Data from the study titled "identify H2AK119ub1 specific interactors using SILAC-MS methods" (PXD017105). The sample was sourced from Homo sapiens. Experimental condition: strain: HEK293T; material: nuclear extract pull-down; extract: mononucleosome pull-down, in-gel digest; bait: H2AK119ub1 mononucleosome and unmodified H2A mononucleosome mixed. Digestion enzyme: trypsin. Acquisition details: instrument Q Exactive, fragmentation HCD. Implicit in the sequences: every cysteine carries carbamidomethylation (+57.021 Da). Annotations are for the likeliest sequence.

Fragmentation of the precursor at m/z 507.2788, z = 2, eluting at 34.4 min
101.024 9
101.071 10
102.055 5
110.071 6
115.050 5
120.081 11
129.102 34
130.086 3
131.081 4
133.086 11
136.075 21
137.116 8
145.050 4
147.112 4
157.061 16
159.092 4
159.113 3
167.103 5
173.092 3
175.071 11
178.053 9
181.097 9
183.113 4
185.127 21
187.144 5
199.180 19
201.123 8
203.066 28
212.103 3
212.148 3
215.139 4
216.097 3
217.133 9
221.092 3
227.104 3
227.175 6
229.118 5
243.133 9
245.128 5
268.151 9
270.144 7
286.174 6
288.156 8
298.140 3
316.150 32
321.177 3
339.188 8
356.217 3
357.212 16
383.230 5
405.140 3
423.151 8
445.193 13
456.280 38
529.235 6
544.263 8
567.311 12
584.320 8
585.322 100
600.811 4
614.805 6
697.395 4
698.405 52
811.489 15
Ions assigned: [(102.055, "E immonium"), (173.092, "int. AT"), (175.071, "a2+"), (185.127, "y1+"), (199.180, "int. LI-CO"), (201.123, "int. DL-CO"), (203.066, "b2+"), (215.139, "int. IE-CO"), (227.175, "int. LI"), (229.118, "int. DL"), (243.133, "int. IE"), (286.174, "y2+"), (288.156, "a3+"), (298.140, "b3-H2O+"), (316.150, "b3+"), (356.217, "int. LIE"), (357.212, "y3+"), (456.280, "y4+"), (567.311, "y5-H2O+"), (585.322, "y5+"), (698.405, "y6+"), (811.489, "y7+")]
Peptide: SDLIEVATR[Label:13C(6)15N(4)]
Assignment confidence: 0.99
Modified residues: a heavy SILAC label on R9 | Error: +0.2 ppm | Cleavages seen: 7 of 8 | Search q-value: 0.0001 | Species: Homo sapiens | Precursor neutral mass: 1012.543 Da